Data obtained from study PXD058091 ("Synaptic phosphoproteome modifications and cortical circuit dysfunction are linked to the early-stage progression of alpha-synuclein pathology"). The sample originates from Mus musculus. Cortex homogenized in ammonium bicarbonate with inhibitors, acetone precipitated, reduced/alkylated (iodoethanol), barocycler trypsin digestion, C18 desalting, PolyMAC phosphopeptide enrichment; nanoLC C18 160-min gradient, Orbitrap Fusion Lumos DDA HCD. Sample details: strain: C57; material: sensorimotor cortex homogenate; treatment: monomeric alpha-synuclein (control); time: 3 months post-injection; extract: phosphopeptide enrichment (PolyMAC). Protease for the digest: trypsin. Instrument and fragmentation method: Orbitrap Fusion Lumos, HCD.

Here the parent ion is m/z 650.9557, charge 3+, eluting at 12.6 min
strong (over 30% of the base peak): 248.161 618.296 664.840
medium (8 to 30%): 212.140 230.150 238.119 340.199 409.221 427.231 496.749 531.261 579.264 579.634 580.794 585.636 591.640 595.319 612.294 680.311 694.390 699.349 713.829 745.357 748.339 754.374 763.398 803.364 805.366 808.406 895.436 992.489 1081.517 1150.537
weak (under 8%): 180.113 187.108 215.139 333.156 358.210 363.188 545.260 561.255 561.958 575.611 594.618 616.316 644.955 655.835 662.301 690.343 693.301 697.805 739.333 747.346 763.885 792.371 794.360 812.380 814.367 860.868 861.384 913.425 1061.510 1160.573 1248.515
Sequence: AGTKS(ph)PAVS(ph)PSKTSEDTK (confidence 99%)
Modifications: phosphorylation on S5 and phosphorylation on S9
Calculated monoisotopic mass: 1949.8384 Da
Explained intensity: 63%
Bonds covered: 12 of 17
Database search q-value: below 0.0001
Protein match: Beta-adducin (Add2, Q9QYB8)
Protein's organism: Mus musculus
Neutral mass: 1949.845 Da
Ion assignments:
230.15: y2-H2O
248.16: y2
340.20: b4-H2O
358.21: b4
363.19: y3
427.23: b5-H3PO4
496.75: y9++
531.26: y10-H3PO4++
561.26: y5-H2O
579.26: y5
580.79: y11-H3PO4++
595.32: b7-H3PO4
616.32: y12-H3PO4++
618.30: precursor-H3PO4+++
644.96: precursor-H2O+++
662.30: y6-H2O
664.84: y13-H3PO4++
680.31: y6
693.30: b7
694.39: b8-H3PO4
713.83: y13++
748.34: y14-H3PO4++
792.37: b8
803.36: b16-H3PO4++
808.41: y7
812.38: y15-H3PO4++
861.38: y15++
895.44: y8
992.49: y9
1061.51: y10-H3PO4
1160.57: y11-H3PO4